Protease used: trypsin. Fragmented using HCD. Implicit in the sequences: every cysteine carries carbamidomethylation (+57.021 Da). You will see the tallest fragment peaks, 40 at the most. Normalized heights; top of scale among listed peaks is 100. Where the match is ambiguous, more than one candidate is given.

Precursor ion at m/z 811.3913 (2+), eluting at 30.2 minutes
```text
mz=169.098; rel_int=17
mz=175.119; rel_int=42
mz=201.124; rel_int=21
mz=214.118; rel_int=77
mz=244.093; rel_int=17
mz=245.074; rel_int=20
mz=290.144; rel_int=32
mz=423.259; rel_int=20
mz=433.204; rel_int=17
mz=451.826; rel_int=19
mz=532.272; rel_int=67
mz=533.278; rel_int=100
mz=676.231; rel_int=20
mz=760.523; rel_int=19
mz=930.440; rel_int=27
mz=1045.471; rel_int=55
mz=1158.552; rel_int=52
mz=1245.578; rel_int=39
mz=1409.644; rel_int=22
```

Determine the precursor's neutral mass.
In daltons, 1620.768, from (m/z − 1.00728) × 2.

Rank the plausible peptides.
* VNYSLDEYNTYLK 99%

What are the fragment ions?
b2+ 214.12; y3+ 423.26; y7+ 930.44; y8+ 1045.47; y9+ 1158.55; y10+ 1245.58

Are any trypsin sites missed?
None were missed.